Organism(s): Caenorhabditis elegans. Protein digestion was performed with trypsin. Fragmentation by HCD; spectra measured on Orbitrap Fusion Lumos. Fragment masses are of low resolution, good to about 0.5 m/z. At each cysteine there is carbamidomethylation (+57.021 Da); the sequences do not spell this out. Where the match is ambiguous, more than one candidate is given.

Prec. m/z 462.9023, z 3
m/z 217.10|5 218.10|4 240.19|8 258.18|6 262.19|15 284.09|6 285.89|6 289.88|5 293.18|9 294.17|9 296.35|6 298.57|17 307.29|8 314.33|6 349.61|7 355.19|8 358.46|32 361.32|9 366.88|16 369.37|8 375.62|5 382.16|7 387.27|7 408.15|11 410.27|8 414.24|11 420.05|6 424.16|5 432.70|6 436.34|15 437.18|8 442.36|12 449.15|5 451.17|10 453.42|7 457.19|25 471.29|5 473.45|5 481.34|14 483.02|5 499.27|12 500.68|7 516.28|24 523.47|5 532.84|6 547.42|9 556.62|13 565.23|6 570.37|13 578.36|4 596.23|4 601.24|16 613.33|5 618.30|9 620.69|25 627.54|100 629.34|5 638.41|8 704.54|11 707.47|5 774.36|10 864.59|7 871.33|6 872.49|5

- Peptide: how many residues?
  Peptide length = 13 residues.

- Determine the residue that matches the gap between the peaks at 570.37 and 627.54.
  The gap equals 57.17 and corresponds to glycine (G), which has a residue mass of 57.02.

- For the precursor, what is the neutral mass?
  1385.685 Da, i.e. (m/z − 1.00728) × 3.

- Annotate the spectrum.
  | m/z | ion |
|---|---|
| 355.19 | y3 +HAK |
| 442.36 | y4 +S |
| 570.37 | y6 +GA |
| 627.54 | y7 +G |
| 314.33 | y7^2+ |
| 774.36 | y8 +F |
| 436.34 | y9^2+ +P |
| 358.46 | y11^3+ +SN |
| 601.24 | y12^2+ +K |
| 516.28 | b4 |
| 613.33 | b5 +P |
| 473.45 | b9^2+ |
| 499.27 | b4-NH3 |
| 457.19 | parent-H2O^3+ |

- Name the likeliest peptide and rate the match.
  WKSNPFGGASHAK
Confidence: 99%
Other candidates: -